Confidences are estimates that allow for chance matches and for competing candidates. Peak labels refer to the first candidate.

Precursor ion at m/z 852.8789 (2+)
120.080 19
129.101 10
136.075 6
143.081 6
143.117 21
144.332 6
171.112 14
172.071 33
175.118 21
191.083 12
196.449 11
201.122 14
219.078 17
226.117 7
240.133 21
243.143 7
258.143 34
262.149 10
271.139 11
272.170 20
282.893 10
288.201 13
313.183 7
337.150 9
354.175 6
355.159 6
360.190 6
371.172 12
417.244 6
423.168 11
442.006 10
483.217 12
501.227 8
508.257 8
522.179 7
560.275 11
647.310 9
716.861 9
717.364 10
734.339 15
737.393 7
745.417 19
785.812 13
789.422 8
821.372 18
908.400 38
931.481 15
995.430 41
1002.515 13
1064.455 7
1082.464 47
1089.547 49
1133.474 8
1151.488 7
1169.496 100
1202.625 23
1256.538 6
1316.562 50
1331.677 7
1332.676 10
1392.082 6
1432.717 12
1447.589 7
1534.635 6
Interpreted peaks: {"1169.496": "y12", "1316.562": "y13", "1082.464": "y11", "995.430": "y10", "908.400": "y9", "258.143": "b3", "143.117": "a2", "175.118": "y1", "240.133": "b3-H2O", "272.170": "y2", "120.080": "immonium F", "821.372": "y8", "219.078": "internal-SM", "734.339": "y7", "171.112": "b2", "201.122": "internal-IS", "371.172": "b4-H2O", "191.083": "internal-SM-CO", "560.275": "y5", "647.310": "y6", "1064.455": "y11-H2O", "1151.488": "y12-H2O", "1534.635": "y15"}
Putative peptide: GISMFSSSSSSSSSNPR
Match probability: 0.99
Other possibilities: none in contention
Chemical formula: C67H109N21O29S
Theoretical neutral mass: 1703.7421 Da
Precursor mass error: +0.7 ppm
Explained intensity: 55%
Bonds covered: 13 of 16
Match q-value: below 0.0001
Protein: Pyrroline-5-carboxylate reductase (pycr1a, A0A671YRW2)
Position in protein: 320-336
Species: Sparus aurata
Probable co-eluting peptide: GNVTEISAADKAEELR (2+, m/z 851.93): b2 172.071, b3 271.139, y2 288.201, y3 417.244, b5 501.227, y6 745.417, y8 931.481, y9 1002.515, y10 1089.547, y11 1202.625, y12 1331.677, y13 1432.717

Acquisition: The sample under study is from Sparus aurata. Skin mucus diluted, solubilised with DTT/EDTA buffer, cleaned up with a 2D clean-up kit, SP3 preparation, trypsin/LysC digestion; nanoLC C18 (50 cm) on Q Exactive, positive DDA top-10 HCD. Sample details: material: skin mucus; treatment: repeated net-handling. Enzyme: trypsin. Analysis was carried out on Q Exactive.